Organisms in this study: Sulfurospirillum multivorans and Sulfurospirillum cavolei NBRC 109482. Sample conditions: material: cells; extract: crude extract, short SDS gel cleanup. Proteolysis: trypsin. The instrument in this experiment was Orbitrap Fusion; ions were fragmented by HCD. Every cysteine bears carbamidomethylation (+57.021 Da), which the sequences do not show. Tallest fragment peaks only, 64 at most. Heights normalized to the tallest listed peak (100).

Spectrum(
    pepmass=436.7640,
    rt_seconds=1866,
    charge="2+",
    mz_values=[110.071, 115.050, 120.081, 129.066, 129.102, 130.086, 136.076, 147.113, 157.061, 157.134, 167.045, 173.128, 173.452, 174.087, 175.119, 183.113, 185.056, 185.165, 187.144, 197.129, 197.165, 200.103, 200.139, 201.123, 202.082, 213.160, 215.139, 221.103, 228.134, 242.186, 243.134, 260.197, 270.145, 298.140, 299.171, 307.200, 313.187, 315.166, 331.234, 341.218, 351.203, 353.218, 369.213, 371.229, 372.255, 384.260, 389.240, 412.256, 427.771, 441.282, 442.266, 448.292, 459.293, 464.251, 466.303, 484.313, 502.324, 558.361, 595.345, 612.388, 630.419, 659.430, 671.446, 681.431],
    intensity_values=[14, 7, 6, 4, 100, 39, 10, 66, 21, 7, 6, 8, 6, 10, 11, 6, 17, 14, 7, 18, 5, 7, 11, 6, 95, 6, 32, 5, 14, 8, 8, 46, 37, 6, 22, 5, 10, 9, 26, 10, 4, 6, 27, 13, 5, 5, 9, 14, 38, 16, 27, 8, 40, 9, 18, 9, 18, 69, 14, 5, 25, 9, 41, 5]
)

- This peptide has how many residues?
  Number of residues: 8.

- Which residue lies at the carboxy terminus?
  The residue is lysine (K).

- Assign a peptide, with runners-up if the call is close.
  SNIVQALK
Match probability: 0.99
Other contenders: none

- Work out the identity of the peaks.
  129.102 -> y1-H2O | 202.082 -> b2 | 558.361 -> y5 | 147.113 -> y1 | 260.197 -> y2 | 671.446 -> y6 | 459.293 -> y4 | 130.086 -> y1-NH3 | 442.266 -> y4-NH3 | 331.234 -> y3 | 299.171 -> VQA internal | 185.056 -> b2-NH3 | 441.282 -> y4-H2O | 228.134 -> NI internal | 412.256 -> IVQA internal | 185.165 -> IV-CO internal | 200.139 -> NI-CO internal | 313.187 -> QAL internal | 174.087 -> a2 | 341.218 -> IVQ internal | 315.166 -> b3 | 242.186 -> y2-H2O | 200.103 -> QA internal | 213.160 -> IV internal | 298.140 -> b3-NH3
Further peaks fit a co-eluting peptide: EIKLELK, charge 2, m/z 436.78; its peaks: 243.134 -> b2 | 371.229 -> b3 | 389.240 -> y3 | 484.313 -> b4 | 502.324 -> y4 | 630.419 -> y5